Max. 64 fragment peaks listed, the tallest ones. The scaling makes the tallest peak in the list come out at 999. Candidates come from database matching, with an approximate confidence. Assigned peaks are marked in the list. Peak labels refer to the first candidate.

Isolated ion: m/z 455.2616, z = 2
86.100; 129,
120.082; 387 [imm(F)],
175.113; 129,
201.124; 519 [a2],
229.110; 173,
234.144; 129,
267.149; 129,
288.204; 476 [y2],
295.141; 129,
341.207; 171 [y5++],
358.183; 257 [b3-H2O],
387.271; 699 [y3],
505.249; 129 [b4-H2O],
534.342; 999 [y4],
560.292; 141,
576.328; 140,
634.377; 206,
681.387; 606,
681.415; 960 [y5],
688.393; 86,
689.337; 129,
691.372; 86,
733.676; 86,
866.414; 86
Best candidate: EVFFVIR 99%
Modified residues: none | Chemical formula: C45H68N10O10 | Calculated monoisotopic mass: 908.5120 Da | Bonds covered: 4 of 6 | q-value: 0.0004 | Protein match: Histone acetyltransferase p300 (EP300, Q09472)

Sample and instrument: Taxonomy: Homo sapiens. Experimental condition: strain: induced pluripotent stem cell line 606A1, passage 46; material: cell lysate. Proteins were digested with trypsin. Data were collected on TripleTOF 5600.